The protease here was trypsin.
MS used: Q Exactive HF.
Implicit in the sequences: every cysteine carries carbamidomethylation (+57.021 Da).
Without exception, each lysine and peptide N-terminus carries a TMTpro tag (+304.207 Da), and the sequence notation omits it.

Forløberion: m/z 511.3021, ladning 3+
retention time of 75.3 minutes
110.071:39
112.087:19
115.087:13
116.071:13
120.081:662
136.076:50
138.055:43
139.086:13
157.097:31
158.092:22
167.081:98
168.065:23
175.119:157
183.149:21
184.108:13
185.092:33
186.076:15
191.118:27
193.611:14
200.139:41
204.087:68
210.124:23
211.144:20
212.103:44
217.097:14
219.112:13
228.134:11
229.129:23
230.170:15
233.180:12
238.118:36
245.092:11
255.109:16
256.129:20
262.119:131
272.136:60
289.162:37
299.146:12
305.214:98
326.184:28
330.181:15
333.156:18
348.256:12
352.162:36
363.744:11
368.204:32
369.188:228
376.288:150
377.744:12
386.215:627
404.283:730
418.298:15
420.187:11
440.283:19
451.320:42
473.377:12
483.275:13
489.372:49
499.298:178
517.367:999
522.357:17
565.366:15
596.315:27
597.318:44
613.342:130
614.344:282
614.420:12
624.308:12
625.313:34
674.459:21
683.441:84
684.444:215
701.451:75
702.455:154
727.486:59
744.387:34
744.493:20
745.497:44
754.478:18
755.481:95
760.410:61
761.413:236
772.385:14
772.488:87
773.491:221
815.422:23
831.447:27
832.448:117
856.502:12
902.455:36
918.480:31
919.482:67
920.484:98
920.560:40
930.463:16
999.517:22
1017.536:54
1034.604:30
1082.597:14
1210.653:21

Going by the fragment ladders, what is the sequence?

Precursor neutral mass is 1530.884 Da (m/z 511.3021, charge state 3+).

Stepping through the y ions from the C-terminus, beginning from water plus a proton (19.018):
y1 175.119: +156.101 = R
y2 289.162: +114.043 = N
y3 386.215: +97.053 = P
y4 499.298: +113.083 = L/I
y5 613.342: +114.044 = N
y6 760.410: +147.068 = F
y7 831.447: +71.037 = A
y8 918.480: +87.033 = S
Whole peptide (MH+) minus the last y ion: 613.41 = a gap of unknown composition

b ladder from the N-terminus, baseline proton = 1.007:
b1 404.283: +403.276 = V with the terminal +304.21
b2 517.367: +113.084 = L/I
b3 614.420: +97.053 = P
b4 701.451: +87.031 = S
b5 772.488: +71.037 = A

The match is the peptide VLPSAFNIPNR. Its calculated mass is 1530.884 Da. Note that the steps do not separate L from I.

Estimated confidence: 0.99
What each peak is: 112.09 (imm R-NH3); 120.08 (imm F); 157.10 (PS-CO internal); 158.09 (y1-NH3); 167.08 (PS-H2O internal); 175.12 (y1); 183.15 (LP-CO internal); 184.11 (PN-CO internal); 185.09 (PS internal); 191.12 (AF-CO internal); 193.61 (y3++); 200.14 (NI-CO internal); 211.14 (LP internal); 212.10 (PN internal); 219.11 (AF internal); 228.13 (NI internal); 238.12 (PSA-H2O internal); 256.13 (PSA internal); 262.12 (FN internal); 272.14 (y2-NH3); 289.16 (y2); 305.21 (intact tag); 333.16 (AFN internal); 368.20 (y3-H2O); 369.19 (y3-NH3); 376.29 (a1); 386.22 (y3); 404.28 (b1); 420.19 (SAFN internal); 489.37 (a2); 499.30 (y4); 517.37 (b2); 596.32 (y5-NH3); 613.34 (y5); 614.42 (b3); 683.44 (b4-H2O); 701.45 (b4); 744.49 (a5); 754.48 (b5-H2O); 760.41 (y6); 772.49 (b5); 831.45 (y7); 918.48 (y8)